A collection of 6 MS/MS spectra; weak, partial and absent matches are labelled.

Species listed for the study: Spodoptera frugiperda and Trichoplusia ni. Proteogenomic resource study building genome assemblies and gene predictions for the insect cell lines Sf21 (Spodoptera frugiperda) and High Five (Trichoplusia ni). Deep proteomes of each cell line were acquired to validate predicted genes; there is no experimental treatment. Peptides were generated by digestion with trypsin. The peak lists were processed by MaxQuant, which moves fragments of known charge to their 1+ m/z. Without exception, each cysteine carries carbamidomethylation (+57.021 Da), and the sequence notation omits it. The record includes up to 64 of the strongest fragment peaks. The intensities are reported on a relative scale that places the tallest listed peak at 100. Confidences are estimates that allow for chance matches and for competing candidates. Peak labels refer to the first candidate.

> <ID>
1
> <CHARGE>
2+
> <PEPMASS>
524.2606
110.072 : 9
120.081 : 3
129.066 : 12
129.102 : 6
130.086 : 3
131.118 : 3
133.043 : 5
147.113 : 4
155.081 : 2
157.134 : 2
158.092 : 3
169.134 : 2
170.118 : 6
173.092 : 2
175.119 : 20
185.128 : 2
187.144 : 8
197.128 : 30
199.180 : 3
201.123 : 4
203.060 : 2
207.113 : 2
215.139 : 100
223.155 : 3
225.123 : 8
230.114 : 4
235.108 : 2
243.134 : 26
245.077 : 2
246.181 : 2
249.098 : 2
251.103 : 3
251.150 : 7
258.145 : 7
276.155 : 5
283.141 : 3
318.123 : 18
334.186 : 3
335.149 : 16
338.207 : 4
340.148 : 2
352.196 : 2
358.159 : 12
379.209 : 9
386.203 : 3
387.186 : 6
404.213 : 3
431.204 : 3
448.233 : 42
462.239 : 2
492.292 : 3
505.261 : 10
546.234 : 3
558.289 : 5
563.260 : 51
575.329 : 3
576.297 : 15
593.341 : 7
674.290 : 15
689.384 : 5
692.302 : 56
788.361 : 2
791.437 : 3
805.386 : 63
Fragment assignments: 175.119: y1+ | 335.149: y2+ | 448.233: y3+ | 563.260: y4+ | 692.302: y5+ | 805.386: y6+ | 243.134: b2+ | 158.092: y1-NH3+ | 318.123: y2-NH3+ | 431.204: y3-NH3+ | 546.234: y4-NH3+ | 674.290: y5-H2O+ | 788.361: y6-NH3+ | 225.123: b2-H2O+ | 338.207: b3-H2O+ | 215.139: a2+ | 245.077: int ED | 340.148: int LED-H2O | 358.159: int LED | 133.043: immonium C(cam)
Potential peptides:
1) EILEDICR (98%)
Calculated monoisotopic mass: 1046.5066 Da

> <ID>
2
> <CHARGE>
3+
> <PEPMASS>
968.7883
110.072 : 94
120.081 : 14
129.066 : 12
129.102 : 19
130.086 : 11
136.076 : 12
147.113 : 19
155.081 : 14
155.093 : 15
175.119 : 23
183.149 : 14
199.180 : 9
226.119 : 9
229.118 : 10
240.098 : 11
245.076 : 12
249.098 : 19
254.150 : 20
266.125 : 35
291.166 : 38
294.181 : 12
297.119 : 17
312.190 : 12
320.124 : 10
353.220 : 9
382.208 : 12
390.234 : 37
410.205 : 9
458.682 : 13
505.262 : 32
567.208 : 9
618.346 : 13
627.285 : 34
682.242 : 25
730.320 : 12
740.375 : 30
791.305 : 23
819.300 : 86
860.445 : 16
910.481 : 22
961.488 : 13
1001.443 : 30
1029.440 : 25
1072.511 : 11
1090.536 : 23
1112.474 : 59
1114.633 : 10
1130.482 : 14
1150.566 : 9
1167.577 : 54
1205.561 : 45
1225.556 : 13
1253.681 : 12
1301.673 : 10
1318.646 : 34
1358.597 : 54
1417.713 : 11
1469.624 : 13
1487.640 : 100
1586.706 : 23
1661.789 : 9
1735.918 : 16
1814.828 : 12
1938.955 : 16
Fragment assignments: 147.113: y1+ | 291.166: y3+ | 390.234: y4+ | 505.262: y5+ | 618.346: y6+ | 860.445: y8+ | 961.488: y9+ | 1090.536: y10+ | 1205.561: y11+ | 1318.646: y12+ | 1417.713: y13+ | 1661.789: y15+ | 266.125: b2+ | 682.242: b6+ | 819.300: b7+ | 458.682: b8++ | 1029.440: b9+ | 1130.482: b10+ | 1358.597: b12+ | 1487.640: b13+ | 1586.706: b14+ | 1814.828: b16+ | 129.102: y1-H2O+ | 130.086: y1-NH3+ | 249.098: b2-NH3+ | 1112.474: b10-H2O+ | 1225.556: b11-H2O+ | 1469.624: b13-H2O+ | 791.305: a7+ | 1001.443: a9+ | 229.118: int LD | 245.076: int DE | 294.181: int PLT-H2O | 312.190: int PLT | 110.072: immonium H
Potential peptides:
1) HQEGDDHPLTLDEVLDETNQLDVGSK (99%)
Calculated monoisotopic mass: 2903.3421 Da

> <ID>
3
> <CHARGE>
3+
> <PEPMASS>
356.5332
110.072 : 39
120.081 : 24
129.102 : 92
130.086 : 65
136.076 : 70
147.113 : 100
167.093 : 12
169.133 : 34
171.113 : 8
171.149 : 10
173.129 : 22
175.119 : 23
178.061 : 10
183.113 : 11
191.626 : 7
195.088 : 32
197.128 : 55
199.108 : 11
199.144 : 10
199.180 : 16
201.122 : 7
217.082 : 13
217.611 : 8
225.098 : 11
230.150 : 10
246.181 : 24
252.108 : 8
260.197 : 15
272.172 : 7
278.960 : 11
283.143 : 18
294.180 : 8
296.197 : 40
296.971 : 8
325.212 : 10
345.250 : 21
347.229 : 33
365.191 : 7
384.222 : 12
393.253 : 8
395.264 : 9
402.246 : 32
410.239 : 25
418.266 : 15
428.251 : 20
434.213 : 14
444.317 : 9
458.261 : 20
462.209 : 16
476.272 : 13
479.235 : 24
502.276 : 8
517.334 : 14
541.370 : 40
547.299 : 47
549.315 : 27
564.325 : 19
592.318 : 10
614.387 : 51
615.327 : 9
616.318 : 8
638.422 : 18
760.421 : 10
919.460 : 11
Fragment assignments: 147.113: y1+ | 260.197: y2+ | 347.229: y3+ | 476.272: y4+ | 760.421: y7+ | 171.113: b2+ | 365.191: b4+ | 479.235: b5+ | 592.318: b6+ | 129.102: y1-H2O+ | 130.086: y1-NH3+ | 458.261: y4-H2O+ | 462.209: b5-NH3+ | 564.325: a6+ | 252.108: int GHG | 110.072: immonium H
Potential peptides:
1) LGHGNLESLK (99%)
Calculated monoisotopic mass: 1066.5771 Da

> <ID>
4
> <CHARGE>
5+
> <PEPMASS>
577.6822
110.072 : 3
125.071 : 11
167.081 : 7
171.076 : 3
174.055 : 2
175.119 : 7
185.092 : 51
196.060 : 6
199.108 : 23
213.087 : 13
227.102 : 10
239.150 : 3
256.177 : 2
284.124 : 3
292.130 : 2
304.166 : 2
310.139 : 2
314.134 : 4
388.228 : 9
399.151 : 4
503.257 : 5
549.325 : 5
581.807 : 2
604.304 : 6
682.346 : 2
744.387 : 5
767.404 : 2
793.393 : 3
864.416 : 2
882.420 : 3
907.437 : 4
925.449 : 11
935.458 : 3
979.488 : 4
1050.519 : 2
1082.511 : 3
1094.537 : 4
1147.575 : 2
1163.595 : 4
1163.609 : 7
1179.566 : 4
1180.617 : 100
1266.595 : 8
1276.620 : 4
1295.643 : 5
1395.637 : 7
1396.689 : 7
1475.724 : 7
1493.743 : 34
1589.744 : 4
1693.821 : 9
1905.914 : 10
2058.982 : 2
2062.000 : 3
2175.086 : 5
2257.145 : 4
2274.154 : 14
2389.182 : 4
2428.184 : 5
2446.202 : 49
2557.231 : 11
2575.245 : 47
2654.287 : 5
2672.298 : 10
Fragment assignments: 175.119: y1+ | 388.228: y3+ | 503.257: y4+ | 604.304: y5+ | 925.449: y8+ | 1180.617: y10+ | 1295.643: y11+ | 1396.689: y12+ | 1493.743: y13+ | 1693.821: y15+ | 1905.914: y17+ | 2062.000: y18+ | 2175.086: y19+ | 2274.154: y20+ | 2389.182: y21+ | 2446.202: y22+ | 2575.245: y23+ | 2672.298: y24+ | 213.087: b2+ | 310.139: b3+ | 979.488: b9+ | 1589.744: b15+ | 256.177: y2-H2O+ | 907.437: y8-H2O+ | 1163.595: y10-NH3+ | 581.807: y10-H2O++ | 1475.724: y13-H2O+ | 2257.145: y20-NH3+ | 2428.184: y22-H2O+ | 2557.231: y23-H2O+ | 2654.287: y24-H2O+ | 292.130: b3-H2O+ | 185.092: a2+ | 199.108: int PT | 227.102: int PE | 284.124: int PEG | 314.134: int PTD | 399.151: int PEGD | 110.072: immonium H
Potential peptides:
1) DPPEGDVIRPDAEPTDVRPSHTDNVR (99%)
Calculated monoisotopic mass: 2883.3747 Da

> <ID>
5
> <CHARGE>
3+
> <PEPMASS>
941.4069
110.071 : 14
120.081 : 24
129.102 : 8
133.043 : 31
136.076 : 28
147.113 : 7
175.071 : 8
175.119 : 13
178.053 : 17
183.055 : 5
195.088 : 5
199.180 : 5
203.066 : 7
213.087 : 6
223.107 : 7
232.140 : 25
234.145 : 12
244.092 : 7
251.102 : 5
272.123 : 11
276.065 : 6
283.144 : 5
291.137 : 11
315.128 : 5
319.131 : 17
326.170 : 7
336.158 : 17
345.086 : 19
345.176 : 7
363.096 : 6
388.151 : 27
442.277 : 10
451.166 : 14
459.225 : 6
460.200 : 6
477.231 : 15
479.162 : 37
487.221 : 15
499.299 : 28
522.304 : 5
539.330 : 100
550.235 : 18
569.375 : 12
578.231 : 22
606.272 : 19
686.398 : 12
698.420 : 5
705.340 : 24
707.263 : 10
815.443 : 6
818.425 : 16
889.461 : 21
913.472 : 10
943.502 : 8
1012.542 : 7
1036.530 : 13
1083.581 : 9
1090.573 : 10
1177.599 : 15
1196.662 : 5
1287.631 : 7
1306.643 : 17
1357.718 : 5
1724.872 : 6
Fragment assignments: 147.113: y1+ | 234.145: y2+ | 477.231: y4+ | 606.272: y5+ | 705.340: y6+ | 818.425: y7+ | 889.461: y8+ | 1036.530: y9+ | 1724.872: y15+ | 203.066: b2+ | 363.096: b3+ | 129.102: y1-H2O+ | 345.176: y3-H2O+ | 460.200: y4-NH3+ | 345.086: b3-H2O+ | 175.071: a2+ | 326.170: int PDL | 110.071: immonium H | 120.081: immonium F | 133.043: immonium C(cam) | 136.076: immonium Y
Potential peptides:
1) DSCCSYMGHPDLLSYFAIVENESK (90%)
Calculated monoisotopic mass: 2821.2034 Da

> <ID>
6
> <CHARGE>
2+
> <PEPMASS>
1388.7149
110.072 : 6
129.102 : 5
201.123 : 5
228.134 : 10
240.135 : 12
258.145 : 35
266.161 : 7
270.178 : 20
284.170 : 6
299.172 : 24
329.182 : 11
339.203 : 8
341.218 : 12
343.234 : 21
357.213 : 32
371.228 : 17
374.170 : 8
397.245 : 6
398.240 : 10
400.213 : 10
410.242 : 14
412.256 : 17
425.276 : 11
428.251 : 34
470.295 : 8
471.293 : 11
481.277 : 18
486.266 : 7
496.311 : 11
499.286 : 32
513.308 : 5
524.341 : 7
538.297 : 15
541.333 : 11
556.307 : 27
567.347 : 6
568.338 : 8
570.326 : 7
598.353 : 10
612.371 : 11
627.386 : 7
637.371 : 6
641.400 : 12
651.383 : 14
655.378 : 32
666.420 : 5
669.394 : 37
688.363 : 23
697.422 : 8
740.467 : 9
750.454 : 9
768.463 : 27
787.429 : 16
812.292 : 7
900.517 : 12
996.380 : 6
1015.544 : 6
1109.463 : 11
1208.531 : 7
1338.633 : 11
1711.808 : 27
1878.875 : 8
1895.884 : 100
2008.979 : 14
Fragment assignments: none made
Potential peptides: unknown